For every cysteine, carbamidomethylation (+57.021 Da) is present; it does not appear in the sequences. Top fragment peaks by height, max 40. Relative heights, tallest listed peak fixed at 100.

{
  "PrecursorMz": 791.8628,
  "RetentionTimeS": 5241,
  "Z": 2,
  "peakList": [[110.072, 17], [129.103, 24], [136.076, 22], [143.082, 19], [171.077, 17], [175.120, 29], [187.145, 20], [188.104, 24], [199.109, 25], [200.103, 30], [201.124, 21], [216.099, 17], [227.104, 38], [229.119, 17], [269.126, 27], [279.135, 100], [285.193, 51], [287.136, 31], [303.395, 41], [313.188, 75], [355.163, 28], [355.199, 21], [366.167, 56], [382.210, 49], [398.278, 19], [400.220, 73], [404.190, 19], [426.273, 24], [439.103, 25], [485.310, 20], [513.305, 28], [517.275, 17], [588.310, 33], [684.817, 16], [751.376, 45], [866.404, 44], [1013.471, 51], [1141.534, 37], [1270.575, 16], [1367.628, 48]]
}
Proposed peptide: NTPEQFDYAINDR
Estimated probability: 99%
Modifications: none
Chemical formula: C68H99N19O25
Explained intensity: 33%
Protein match: ATPase family AAA domain-containing protein 3A homolog (bor, Q9VEX6)
Taxon: Drosophila melanogaster
Peaks accounted for: {"y8": 1013.471, "y11": 1367.628, "y6": 751.376, "y7": 866.404, "y9": 1141.534, "y5": 588.310, "y1": 175.120, "int. PEQ": 355.163, "a2": 188.104, "immonium Y": 136.076, "y3": 404.190, "b2": 216.099, "y4": 517.275, "y10": 1270.575}

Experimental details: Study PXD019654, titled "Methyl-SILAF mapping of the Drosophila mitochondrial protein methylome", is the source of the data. Biological source: Drosophila melanogaster. The digest was prepared with trypsin. Which fragmentation method? HCD.